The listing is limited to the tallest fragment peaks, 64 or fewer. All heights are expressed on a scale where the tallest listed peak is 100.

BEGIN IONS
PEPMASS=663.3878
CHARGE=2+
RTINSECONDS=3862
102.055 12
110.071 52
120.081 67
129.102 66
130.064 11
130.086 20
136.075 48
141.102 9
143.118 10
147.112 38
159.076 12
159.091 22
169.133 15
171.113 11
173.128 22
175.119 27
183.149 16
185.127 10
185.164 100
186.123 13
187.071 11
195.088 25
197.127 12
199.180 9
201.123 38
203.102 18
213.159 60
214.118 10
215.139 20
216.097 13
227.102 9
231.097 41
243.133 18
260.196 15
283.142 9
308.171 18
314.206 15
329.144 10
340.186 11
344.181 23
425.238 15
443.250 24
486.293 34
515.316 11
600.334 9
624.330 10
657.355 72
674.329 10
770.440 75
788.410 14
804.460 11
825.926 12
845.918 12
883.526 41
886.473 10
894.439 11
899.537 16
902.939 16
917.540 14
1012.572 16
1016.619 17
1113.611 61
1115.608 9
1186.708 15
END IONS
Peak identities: a2 at 185.164, y7 at 770.440, y6 at 657.355, y1-H2O at 129.102, y10 at 1113.611, b2 at 213.159, y8 at 883.526, y1 at 147.112, y4 at 486.293, b4 at 443.250, internal-TEI at 344.181, y1-NH3 at 130.086, y9 at 1012.572, y2 at 260.196, b3 at 314.206, b4-H2O at 425.238, E immonium at 102.055, internal-PEL at 340.186, y5 at 600.334
Candidate peptides:
* IVTEILGNPELK: 99%
PTMs: none | Calculated monoisotopic mass: 1324.7602 Da | Mass error: +0.6 ppm | Intensity explained: 47% | Bond coverage: 9 of 11 | Neutral mass: 1324.761 Da | Order not shown by the fragments: I1-V2, P9-E10

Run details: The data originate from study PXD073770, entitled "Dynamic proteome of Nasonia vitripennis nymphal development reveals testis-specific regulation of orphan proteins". Organism: Nasonia vitripennis. Protein digestion was performed with trypsin. MS used: Q Exactive HF.